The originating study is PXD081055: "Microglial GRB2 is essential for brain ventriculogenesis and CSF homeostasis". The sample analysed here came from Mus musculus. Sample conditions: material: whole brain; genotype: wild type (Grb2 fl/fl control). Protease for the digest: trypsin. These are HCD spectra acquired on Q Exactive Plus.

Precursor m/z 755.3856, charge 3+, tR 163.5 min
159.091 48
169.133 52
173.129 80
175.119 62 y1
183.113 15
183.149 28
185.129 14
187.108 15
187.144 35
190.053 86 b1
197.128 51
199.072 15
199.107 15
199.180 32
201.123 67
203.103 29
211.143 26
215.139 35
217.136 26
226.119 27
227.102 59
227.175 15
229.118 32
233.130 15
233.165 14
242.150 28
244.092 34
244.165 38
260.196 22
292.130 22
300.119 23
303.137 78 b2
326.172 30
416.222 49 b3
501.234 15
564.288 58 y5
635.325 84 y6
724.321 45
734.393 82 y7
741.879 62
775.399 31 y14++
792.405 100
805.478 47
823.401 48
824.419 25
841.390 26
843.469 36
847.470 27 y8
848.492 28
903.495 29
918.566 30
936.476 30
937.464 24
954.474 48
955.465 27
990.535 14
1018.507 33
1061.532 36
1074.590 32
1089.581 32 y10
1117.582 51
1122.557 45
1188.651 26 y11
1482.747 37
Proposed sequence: [Acetyl]-M[Oxidation]LLLADM[Oxidation]DVVNQLVAGGQFR - 0.99
Elemental formula: C98H162N26O31S2; Error: +0.4 ppm; Explained intensity: 25%; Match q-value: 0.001; Source protein: Synaptophysin (Syp, Q62277); Residues: 1-20; Species: Mus musculus; Observed mass: 2263.135 Da; Order not shown by the fragments: L4-D6, M7-V9, N11-Q12, G16-F19